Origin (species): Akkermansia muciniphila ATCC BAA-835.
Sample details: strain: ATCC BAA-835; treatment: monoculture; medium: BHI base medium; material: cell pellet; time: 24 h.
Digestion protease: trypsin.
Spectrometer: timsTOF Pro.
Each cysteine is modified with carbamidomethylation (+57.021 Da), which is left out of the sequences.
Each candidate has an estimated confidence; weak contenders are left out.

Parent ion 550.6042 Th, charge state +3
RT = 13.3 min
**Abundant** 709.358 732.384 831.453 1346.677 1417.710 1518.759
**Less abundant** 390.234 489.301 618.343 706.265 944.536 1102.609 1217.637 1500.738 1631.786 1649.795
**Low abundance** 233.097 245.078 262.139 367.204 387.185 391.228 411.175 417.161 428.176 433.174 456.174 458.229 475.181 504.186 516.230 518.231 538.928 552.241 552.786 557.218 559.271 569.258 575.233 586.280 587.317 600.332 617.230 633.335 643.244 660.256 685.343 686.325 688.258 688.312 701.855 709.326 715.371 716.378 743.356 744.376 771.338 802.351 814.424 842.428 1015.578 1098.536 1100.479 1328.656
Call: MTAEDSALVNEVKDK (0.99)
Modifications: none
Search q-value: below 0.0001
Protein: Tetratricopeptide TPR_2 repeat protein (Amuc_0544, B2UP12)
Protein's organism: Akkermansia muciniphila
Neutral mass: 1648.791 Da
Order not fixed by the main ion series: D14-K15
Assigned peaks: y2 262.139, y3 390.234, y4 489.301, y5 618.343, y6 732.384, y7 831.453, y8 944.536, y9 1015.578, y10 1102.609, y11 1217.637, y12 1346.677, y13 1417.710, y13(2+) 709.358, y14 1518.759, b2 233.097, b4 433.174, b7 706.265, y5-H2O 600.332, y7-NH3 814.424, y12-H2O 1328.656, y14-H2O 1500.738, b6-H2O 617.230, b7-H2O 688.258, b13-NH3(2+) 686.325, precursor 1649.795, internal ED 245.078, internal DSAL 387.185, internal TAED 417.161